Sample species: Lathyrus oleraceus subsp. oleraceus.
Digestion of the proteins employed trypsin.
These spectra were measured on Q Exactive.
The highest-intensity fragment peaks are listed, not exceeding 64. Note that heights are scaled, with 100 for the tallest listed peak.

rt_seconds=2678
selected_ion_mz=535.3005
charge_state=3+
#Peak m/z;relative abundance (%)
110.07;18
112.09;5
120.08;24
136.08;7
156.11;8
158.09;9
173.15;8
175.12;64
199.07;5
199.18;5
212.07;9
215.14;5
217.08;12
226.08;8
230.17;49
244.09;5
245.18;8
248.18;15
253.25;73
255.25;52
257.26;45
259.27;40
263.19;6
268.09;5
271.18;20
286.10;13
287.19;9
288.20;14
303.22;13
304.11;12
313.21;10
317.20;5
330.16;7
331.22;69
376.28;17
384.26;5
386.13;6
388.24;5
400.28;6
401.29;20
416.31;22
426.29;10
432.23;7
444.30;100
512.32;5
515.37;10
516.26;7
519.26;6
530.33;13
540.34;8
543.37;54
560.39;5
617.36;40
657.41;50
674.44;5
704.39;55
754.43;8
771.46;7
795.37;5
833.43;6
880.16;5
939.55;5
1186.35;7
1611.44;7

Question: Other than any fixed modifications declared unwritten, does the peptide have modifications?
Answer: Yes, it is modified: a TMT 6/10/11-plex tag on the N-terminus.

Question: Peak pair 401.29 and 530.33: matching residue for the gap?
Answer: The interval measures 129.04 and matches glutamate (E), residue mass 129.04.

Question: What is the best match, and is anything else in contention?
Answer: [+229.1629]-TIVNNESSEIIR
Estimated probability: 0.99

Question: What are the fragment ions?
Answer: immonium R-NH3 = 112.09, y1-NH3 = 158.09, y1 = 175.12, internal-ES-H2O = 199.07, internal-ES = 217.08, internal-NE-H2O = 226.08, whole tag = 230.17, internal-NE = 244.09, y2-NH3 = 271.18, internal-ESS-H2O = 286.10, y2 = 288.20, a1 = 303.22, internal-ESS = 304.11, internal-SEI = 330.16, b1 = 331.22, y3-NH3 = 384.26, y3 = 401.29, a2 = 416.31, b2-H2O = 426.29, b2 = 444.30, y4-H2O = 512.32, a3 = 515.37, y4 = 530.33, b3 = 543.37, y5 = 617.36, b4 = 657.41, y6 = 704.39, b5-NH3 = 754.43, b5 = 771.46, y7 = 833.43

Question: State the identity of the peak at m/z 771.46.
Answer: m/z 771.46, ion b5, the first 5 residues (TIVNN), charge 1+.

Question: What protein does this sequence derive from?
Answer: GST C-terminal domain-containing protein (KIW84_073358, A0A9D4ZX85, Pisum sativum), residues 170 to 181.